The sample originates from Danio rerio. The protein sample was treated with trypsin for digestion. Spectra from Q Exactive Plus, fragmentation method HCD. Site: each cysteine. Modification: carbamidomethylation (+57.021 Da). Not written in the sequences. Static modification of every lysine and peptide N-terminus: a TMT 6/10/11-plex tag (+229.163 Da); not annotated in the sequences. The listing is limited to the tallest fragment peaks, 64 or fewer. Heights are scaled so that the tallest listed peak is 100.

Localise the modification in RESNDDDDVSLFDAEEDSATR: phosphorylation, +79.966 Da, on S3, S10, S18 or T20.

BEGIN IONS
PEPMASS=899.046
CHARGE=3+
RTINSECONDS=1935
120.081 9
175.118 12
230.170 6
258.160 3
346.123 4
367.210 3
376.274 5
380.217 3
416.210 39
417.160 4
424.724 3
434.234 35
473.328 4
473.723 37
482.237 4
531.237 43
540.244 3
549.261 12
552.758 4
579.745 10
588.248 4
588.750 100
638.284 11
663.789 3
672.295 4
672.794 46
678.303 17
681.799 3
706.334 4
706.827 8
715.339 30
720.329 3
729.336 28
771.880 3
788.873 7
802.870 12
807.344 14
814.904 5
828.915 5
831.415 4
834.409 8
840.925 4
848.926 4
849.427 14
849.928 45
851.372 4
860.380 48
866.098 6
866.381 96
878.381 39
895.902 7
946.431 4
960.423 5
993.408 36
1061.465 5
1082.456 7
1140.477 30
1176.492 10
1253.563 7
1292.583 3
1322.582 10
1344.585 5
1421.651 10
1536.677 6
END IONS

The site is S10, that is, RESNDDDDVS[Phospho]LFDAEEDSATR. There is a fit between b5²⁺ at 416.210, b7²⁺ at 531.237 and b8²⁺ at 588.750 and S10, and none between b5²⁺ at 416.210, b7²⁺ at 531.237 and b8²⁺ at 588.750 and S3. Judged by y4 at 434.234, y8 at 878.381 and y9 at 993.408, the fit is to S10 and not to S18. There is a fit between y4 at 434.234, y8 at 878.381 and y9 at 993.408 and S10, and none between y4 at 434.234, y8 at 878.381 and y9 at 993.408 and T20.

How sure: confident
Fragment assignments: 588.750 = b8²⁺; 866.381 = p-H3PO4³⁺; 672.794 = b10-H3PO4²⁺; 531.237 = b7²⁺; 878.381 = y8; 416.210 = b5²⁺; 473.723 = b6²⁺; 993.408 = y9; 434.234 = y4; 1140.477 = y10; 729.336 = b11-H3PO4²⁺; 678.303 = y6; 807.344 = y7; 175.118 = y1; 549.261 = y5; 802.870 = b12-H3PO4²⁺; 638.284 = b9²⁺; 1176.492 = b8; 1322.582 = y12-H3PO4; 1421.651 = y13-H3PO4; 579.745 = b8-H2O²⁺; 120.081 = imm F; 1253.563 = y11; 1082.456 = b17-H3PO4²⁺; 895.902 = b14-H3PO4²⁺; 230.170 = cleaved tag; 1536.677 = y14-H3PO4; 1061.465 = b7; 960.423 = b15-H3PO4²⁺; 1344.585 = b10-H3PO4; 946.431 = b6; 831.415 = b5; 258.160 = b2²⁺